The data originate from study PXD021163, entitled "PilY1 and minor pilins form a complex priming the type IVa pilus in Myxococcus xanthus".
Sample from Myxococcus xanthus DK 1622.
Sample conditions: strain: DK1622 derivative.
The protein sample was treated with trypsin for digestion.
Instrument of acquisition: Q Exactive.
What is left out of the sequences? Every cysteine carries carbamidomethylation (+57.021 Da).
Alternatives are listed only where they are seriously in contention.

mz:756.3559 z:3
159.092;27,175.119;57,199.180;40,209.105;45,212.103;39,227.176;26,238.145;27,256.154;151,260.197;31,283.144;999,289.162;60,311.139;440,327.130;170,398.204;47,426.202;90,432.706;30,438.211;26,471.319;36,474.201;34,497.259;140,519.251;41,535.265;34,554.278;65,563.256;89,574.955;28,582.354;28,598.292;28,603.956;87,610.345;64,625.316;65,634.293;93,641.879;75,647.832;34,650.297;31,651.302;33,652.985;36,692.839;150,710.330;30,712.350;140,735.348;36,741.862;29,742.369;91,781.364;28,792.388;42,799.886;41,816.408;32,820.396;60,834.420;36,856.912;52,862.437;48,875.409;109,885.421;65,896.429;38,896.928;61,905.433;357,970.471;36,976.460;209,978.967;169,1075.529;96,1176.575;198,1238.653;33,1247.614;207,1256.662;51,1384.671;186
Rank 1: FYFPNDVHATVTYSAQHNR, 0.99
Intensity explained: 74%
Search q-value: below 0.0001
Source protein: Lipoprotein (MXAN_6709, Q1CXP7)
Precursor neutral mass: 2266.046 Da
Ion assignments:
- 175.119: y1
- 289.162: y2
- 554.278: y4
- 625.316: y5
- 712.350: y6
- 875.409: y7
- 438.211: y7^2
- 976.460: y8
- 1075.529: y9
- 1176.575: y10
- 1247.614: y11
- 1384.671: y12
- 692.839: y12^2
- 742.369: y13^2
- 799.886: y14^2
- 856.912: y15^2
- 905.433: y16^2
- 603.956: y16^3
- 978.967: y17^2
- 652.985: y17^3
- 311.139: b2
- 896.429: y16-H2O^2
- 896.928: y16-NH3^2
- 283.144: a2
- 209.105: internal-HA
- 212.103: internal-PN
- 327.130: internal-PND
- 474.201: internal-FPND
- 563.256: internal-PNDVH
- 634.293: internal-PNDVHA